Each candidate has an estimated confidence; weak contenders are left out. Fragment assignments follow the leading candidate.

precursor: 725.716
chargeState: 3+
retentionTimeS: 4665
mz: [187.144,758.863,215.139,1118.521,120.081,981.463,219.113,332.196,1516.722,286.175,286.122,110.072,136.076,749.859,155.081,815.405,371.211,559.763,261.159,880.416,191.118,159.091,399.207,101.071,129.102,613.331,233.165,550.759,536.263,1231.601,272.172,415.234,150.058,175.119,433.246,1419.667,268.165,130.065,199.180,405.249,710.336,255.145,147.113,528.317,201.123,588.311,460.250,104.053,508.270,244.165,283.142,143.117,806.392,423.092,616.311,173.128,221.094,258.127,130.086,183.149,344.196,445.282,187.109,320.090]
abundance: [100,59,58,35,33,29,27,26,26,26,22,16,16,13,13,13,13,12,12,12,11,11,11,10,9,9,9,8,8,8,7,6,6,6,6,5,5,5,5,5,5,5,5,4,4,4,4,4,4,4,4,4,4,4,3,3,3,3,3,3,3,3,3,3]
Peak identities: a2 (187.144) | y13++ (758.863) | b2 (215.139) | y9 (1118.521) | imm. F (120.081) | y8 (981.463) | internal-AF (219.113) | internal-LAF (332.196) | y13 (1516.722) | b3 (286.175) | internal-PGM (286.122) | imm. H (110.072) | imm. Y (136.076) | y13-H2O++ (749.859) | internal-PG (155.081) | y14++ (815.405) | y9++ (559.763) | internal-FL (261.159) | y7 (880.416) | internal-AF-CO (191.118) | internal-LPGM (399.207) | imm. Q (101.071) | internal-FL-CO (233.165) | y9-H2O++ (550.759) | internal-PGMIH (536.263) | y10 (1231.601) | y2 (272.172) | b4-H2O (415.234) | y1 (175.119) | b4 (433.246) | y12 (1419.667) | b3-H2O (268.165) | a4 (405.249) | y12++ (710.336) | y2-NH3 (255.145) | b5-H2O (528.317) | y5 (588.311) | y4 (460.250) | imm. M (104.053) | y10++ (616.311) | internal-LAFL (445.282)
Peptide call: TLAFLLPGMIHTEYQSTPR
Est. probability: 0.99
Molecular formula: C99H155N25O28S | Monoisotopic mass: 2174.1194 Da | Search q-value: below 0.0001 | Measured neutral mass: 2174.126 Da

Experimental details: Source species: Drosophila melanogaster. The sample was digested using trypsin. Data were collected with HCD fragmentation on Q Exactive.